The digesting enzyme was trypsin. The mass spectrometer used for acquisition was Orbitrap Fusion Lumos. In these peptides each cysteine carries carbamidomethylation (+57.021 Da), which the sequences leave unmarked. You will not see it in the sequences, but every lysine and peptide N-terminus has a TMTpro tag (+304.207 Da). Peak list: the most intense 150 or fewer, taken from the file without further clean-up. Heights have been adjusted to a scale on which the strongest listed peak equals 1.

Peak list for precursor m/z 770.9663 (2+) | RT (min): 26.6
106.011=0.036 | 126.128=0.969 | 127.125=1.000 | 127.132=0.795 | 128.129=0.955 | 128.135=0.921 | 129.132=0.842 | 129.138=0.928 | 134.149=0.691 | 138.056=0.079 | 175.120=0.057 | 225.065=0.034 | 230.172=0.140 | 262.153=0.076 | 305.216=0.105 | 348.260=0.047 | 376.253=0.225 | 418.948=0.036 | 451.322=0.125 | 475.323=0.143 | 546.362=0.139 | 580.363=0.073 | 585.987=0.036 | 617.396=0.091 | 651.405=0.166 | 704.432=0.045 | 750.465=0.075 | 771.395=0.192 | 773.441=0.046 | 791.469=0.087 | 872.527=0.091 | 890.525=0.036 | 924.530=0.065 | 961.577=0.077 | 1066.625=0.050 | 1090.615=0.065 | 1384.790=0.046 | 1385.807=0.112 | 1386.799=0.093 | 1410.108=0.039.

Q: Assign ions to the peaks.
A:
451.322 y1 +K
580.363 y2 +E
651.405 y3 +A
750.465 y4 +V
924.530 y6 +SS
1066.625 y8 +AA
376.253 b1 +A
475.323 b2 +V
546.362 b3 +A
617.396 b4 +A
704.432 b5 +S
791.469 b6 +S
890.525 b7 +V
961.577 b8 +A
1090.615 b9 +E
773.441 b6-H2O
872.527 b7-H2O
348.260 a1
305.216 cleaved tag
126.128 tag reporter
127.125 tag reporter
127.132 tag reporter
128.129 tag reporter
128.135 tag reporter
129.132 tag reporter
129.138 tag reporter
134.149 tag reporter

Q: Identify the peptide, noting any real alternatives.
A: AVAASSVAEK, probability 99%

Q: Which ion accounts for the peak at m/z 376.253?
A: m/z 376.253, ion b1, the first residue (A), charge 1+.

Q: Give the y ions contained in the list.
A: y1, y2, y3, y4, y6 and y8.

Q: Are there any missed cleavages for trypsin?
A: Missed cleavages: none.